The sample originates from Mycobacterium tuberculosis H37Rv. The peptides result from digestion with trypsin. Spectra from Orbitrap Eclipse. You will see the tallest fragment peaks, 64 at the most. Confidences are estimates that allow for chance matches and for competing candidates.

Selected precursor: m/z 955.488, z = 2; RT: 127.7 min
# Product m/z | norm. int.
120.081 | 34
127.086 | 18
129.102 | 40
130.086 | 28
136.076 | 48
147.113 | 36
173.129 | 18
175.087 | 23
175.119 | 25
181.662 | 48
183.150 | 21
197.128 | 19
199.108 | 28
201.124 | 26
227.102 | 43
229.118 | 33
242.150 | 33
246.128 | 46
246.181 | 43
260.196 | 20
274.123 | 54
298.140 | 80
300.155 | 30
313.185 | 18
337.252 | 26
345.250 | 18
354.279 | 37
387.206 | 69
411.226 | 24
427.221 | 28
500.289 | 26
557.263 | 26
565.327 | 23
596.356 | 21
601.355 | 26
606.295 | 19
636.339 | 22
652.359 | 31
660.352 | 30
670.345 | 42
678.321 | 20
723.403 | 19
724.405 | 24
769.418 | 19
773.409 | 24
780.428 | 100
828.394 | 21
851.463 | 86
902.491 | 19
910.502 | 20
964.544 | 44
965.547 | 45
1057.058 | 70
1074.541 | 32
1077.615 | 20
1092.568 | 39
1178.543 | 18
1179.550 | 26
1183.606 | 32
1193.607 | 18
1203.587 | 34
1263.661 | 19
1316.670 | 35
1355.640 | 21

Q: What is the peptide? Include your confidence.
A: SDEAMLDAILAGASGYVVK 0.90

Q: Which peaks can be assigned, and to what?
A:
129.102 y1-18
130.086 y1-17
136.076 imm. Y
147.113 y1
242.150 internal LAG
246.181 y2
300.155 internal LDA
313.185 internal LAGA
345.250 y3
565.327 y5
652.359 y6
723.403 y7
780.428 y8
851.463 y9
964.544 y10
965.547 y10 M+1

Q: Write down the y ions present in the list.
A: y1, y2, y3, y5, y6, y7, y8, y9 and y10.

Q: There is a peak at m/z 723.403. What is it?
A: m/z 723.403 = y7; the last 7 residues (ASGYVVK), charge 1+.

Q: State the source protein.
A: DNA-binding transcriptional activator DevR/DosR (devR, P9WMF9), residues 86 to 104.

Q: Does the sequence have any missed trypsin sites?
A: None.